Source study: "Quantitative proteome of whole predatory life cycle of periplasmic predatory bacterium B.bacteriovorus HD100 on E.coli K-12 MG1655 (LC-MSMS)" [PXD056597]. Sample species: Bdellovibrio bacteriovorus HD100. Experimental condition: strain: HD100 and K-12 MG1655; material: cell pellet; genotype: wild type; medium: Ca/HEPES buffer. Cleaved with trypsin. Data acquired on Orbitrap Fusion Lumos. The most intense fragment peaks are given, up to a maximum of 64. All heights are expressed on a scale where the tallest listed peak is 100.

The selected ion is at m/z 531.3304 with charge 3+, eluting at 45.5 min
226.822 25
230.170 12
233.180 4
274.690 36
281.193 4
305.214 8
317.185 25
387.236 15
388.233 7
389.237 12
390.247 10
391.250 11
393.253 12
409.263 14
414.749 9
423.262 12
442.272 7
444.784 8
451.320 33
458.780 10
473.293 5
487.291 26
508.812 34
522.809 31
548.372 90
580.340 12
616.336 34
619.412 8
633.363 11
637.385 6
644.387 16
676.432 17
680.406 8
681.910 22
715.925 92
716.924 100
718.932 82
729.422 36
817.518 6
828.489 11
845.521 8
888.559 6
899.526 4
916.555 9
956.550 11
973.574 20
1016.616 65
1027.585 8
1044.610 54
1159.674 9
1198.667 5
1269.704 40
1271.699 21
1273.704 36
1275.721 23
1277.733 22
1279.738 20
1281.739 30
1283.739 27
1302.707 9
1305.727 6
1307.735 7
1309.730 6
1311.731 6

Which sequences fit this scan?
(tmtpro)-GRDLVAGAPK(tmtpro) (confidence 99%)

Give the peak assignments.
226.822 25 ?
230.170 12 ?
233.180 4 ?
274.690 36 y2^2
281.193 4 ?
305.214 8 tag ion
317.185 25 b3^2
387.236 15 ?
388.233 7 ?
389.237 12 ?
390.247 10 ?
391.250 11 ?
393.253 12 ?
409.263 14 ?
414.749 9 b5-NH3^2
423.262 12 b5^2
442.272 7 ?
444.784 8 ?
451.320 33 y1
458.780 10 b6^2
473.293 5 ?
487.291 26 b7^2
508.812 34 ?
522.809 31 b8^2
548.372 90 y2
580.340 12 ?
616.336 34 b3-NH3
619.412 8 y3
633.363 11 b3
637.385 6 ?
644.387 16 ?
676.432 17 y4
680.406 8 ?
681.910 22 ?
715.925 92 ?
716.924 100 ?
718.932 82 ?
729.422 36 b4-NH3
817.518 6 a5
828.489 11 b5-NH3
845.521 8 b5
888.559 6 a6
899.526 4 b6-NH3
916.555 9 b6
956.550 11 b7-NH3
973.574 20 b7
1016.616 65 a8
1027.585 8 b8-NH3
1044.610 54 b8
1159.674 9 ?
1198.667 5 ?
1269.704 40 ?
1271.699 21 ?
1273.704 36 ?
1275.721 23 ?
1277.733 22 ?
1279.738 20 ?
1281.739 30 ?
1283.739 27 ?
1302.707 9 ?
1305.727 6 ?
1307.735 7 ?
1309.730 6 ?
1311.731 6 ?

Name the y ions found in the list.
y1, y2, y3 and y4.

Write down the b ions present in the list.
b3, b5, b6, b7 and b8.

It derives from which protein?
Cell shape-determining protein MreB (mreB, Q6MR84), residues 256 to 265.

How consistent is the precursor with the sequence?
The error is -0.6 ppm, given a calculated m/z of 531.3307.